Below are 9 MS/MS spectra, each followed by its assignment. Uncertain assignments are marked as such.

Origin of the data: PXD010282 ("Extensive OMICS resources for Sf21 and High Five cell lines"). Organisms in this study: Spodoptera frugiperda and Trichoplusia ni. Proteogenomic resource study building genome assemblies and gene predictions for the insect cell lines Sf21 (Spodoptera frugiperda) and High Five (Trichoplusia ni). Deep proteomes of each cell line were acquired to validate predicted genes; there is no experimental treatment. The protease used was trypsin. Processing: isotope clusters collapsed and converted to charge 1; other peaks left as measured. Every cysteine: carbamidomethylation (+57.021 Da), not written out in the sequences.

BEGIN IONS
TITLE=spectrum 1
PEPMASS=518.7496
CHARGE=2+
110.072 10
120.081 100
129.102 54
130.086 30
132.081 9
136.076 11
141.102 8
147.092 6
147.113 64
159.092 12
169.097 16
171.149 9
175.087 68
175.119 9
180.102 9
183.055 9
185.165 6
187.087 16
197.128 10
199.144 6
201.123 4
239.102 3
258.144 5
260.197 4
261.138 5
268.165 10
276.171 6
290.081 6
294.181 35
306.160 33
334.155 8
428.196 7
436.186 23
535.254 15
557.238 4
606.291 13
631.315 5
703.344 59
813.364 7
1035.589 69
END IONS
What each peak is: 147.113 = y1 +K; 436.186 = y3 +CE; 535.254 = y4 +V; 606.291 = y5 +A; 703.344 = y6 +P; 334.155 = b2 +FW; 129.102 = y1-18; 130.086 = y1-17; 258.144 = y2-18; 306.160 = a2; 141.102 = internal-PA-28; 169.097 = internal-PA; 268.165 = internal-PAV; 290.081 = internal-CE; 428.196 = internal-PAVC; 557.238 = internal-PAVCE; 120.081 = imm(F); 159.092 = imm(W)
Suggested sequence: FWPAVCEK 90%
Modified residues: only the fixed ones
Precursor error: -0.1 ppm
Cleavages seen: 5 of 7
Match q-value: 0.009
Order not shown by the fragments: F1-W2, C6-E7

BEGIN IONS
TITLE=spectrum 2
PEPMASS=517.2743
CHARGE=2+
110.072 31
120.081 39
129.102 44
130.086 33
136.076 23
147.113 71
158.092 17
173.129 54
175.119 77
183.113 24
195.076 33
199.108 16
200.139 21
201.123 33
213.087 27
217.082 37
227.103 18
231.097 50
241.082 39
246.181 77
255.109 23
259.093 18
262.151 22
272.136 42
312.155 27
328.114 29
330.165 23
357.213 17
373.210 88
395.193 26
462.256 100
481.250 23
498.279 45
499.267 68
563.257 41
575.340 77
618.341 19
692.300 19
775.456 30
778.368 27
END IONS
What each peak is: 147.113 = y1 +K; 246.181 = y2 +V; 462.256 = y4 +SE; 575.340 = y5 +I; 775.456 = y7 +SL; 259.093 = b2 +EE; 129.102 = y1-18; 130.086 = y1-17; 357.213 = y3-18; 241.082 = b2-18; 328.114 = b3-18; 231.097 = a2; 312.155 = internal-ESL-18; 330.165 = internal-ESL
Suggested sequence: EESLISEVK 90%
Modified residues: none
Precursor error: +0.1 ppm
Cleavages seen: 5 of 8
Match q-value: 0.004
Order not shown by the fragments: S3-L4, S6-E7

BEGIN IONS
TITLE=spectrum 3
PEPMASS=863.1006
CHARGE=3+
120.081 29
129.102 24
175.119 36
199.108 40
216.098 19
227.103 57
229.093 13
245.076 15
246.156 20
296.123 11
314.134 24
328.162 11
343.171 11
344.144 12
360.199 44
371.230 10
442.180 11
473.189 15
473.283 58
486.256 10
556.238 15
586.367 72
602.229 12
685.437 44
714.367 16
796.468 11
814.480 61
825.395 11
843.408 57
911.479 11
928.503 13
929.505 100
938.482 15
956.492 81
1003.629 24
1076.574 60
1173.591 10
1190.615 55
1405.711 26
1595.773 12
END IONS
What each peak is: 175.119 = y1 +R; 246.156 = y2 +A; 360.199 = y3 +N; 473.283 = y4 +L; 586.367 = y5 +L; 814.480 = y7 +LD; 343.171 = y3-17; 796.468 = y7-18; 120.081 = b2-18^2+
Suggested sequence: KQKADEDDAELTSDINLDLLNAR 90%
Modified residues: none
Precursor error: +1.0 ppm
Cleavages seen: 6 of 22
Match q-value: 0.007
Order not shown by the fragments: K1-N16, L17-D18

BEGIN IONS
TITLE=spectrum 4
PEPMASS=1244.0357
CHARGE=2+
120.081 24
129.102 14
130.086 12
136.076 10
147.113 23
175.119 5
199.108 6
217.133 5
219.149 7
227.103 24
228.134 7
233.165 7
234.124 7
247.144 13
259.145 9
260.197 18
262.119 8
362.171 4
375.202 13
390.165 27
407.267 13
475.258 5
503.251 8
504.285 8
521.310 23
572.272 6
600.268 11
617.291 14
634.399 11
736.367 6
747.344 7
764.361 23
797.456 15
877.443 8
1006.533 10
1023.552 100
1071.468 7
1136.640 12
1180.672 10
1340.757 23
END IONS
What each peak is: none made
Suggested sequence: unknown

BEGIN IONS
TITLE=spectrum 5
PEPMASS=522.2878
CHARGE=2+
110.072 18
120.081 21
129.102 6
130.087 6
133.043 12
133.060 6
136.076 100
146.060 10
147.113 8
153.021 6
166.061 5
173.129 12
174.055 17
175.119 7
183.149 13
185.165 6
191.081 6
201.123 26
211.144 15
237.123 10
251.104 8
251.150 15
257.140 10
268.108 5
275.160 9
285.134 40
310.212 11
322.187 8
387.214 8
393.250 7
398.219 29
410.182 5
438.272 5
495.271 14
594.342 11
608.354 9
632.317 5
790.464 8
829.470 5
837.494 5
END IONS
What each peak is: none made
Suggested sequence: unknown

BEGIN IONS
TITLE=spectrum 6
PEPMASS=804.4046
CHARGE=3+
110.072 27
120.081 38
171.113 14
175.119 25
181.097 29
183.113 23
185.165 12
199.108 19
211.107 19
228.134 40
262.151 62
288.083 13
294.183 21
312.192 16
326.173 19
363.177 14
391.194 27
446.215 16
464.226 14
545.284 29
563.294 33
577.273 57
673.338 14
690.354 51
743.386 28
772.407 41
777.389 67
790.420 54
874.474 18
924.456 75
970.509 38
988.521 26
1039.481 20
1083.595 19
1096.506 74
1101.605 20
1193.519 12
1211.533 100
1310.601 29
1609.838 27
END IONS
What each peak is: 175.119 = y1 +R; 262.151 = y2 +S; 391.194 = y3 +E; 577.273 = y4 +W; 690.354 = y5 +L; 777.389 = y6 +S; 924.456 = y7 +F; 1039.481 = y8 +D; 1096.506 = y9 +G; 1211.533 = y10 +D; 1310.601 = y11 +V; 228.134 = b2 +LN; 790.420 = b7; 988.521 = b9 +PT; 1101.605 = b10 +L; 1193.519 = y10-18; 211.107 = b2-17; 673.338 = b6-18; 772.407 = b7-18; 970.509 = b9-18; 1083.595 = b10-18; 171.113 = internal-PT-28; 181.097 = internal-PT-18; 199.108 = internal-PT; 288.083 = internal-DGD; 294.183 = internal-PTL-18; 312.192 = internal-PTL; 363.177 = internal-PQH; 464.226 = internal-PQHT; 563.294 = internal-PQHTV; 110.072 = imm(H); 120.081 = imm(F)
Suggested sequence: LNPQHTVPTLVDGDFSLWESR 98%
Modified residues: none
Precursor error: +0.1 ppm
Cleavages seen: 14 of 20
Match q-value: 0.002
Order not shown by the fragments: L1-N2, P3-V7, P8-T9

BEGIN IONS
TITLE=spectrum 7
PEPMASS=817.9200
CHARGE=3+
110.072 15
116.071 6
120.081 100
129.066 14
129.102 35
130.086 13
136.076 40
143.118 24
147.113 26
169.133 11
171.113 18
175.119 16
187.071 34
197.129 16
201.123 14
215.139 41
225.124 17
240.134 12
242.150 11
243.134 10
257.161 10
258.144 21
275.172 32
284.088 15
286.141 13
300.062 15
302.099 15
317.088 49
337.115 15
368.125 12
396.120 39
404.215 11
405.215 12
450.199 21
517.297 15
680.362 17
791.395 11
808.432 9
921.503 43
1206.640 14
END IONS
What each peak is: none made
Suggested sequence: unidentified

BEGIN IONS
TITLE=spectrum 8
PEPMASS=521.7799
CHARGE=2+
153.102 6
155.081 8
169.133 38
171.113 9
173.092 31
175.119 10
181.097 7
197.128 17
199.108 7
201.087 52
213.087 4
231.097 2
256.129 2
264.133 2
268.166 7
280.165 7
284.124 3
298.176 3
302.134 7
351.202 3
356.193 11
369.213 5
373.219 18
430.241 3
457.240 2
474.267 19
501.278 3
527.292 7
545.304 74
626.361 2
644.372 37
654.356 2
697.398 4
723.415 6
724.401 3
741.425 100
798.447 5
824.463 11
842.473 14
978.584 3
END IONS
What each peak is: 175.119 = y1 +R; 373.219 = y3 +PT; 474.267 = y4 +T; 545.304 = y5 +A; 644.372 = y6 +V; 741.425 = y7 +P; 842.473 = y8 +T; 201.087 = b2 +AE; 302.134 = b3 +T; 356.193 = y3-17; 457.240 = y4-17; 527.292 = y5-18; 626.361 = y6-18; 723.415 = y7-18; 724.401 = y7-17; 824.463 = y8-18; 284.124 = b3-18; 173.092 = a2; 169.133 = internal-PV-28; 171.113 = internal-VA; 181.097 = internal-TP-18; 197.128 = internal-PV; 199.108 = internal-TP; 213.087 = internal-ET-18; 231.097 = internal-ET; 268.166 = internal-PVA; 280.165 = internal-TPV-18; 298.176 = internal-TPV; 369.213 = internal-TPVA
Suggested sequence: AETPVATPTR 99%
Modified residues: none
Precursor error: -0.2 ppm
Cleavages seen: 7 of 9
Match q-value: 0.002
Order not shown by the fragments: A1-E2, P8-T9

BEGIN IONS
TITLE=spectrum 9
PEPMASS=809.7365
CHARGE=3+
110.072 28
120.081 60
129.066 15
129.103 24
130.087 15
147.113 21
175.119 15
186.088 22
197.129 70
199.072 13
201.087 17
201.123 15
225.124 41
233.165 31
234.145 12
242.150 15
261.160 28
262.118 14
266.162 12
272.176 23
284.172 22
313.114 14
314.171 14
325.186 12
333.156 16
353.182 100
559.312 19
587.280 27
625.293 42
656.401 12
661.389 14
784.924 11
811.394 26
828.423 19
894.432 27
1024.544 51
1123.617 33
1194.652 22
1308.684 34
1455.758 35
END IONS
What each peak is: none made
Suggested sequence: unknown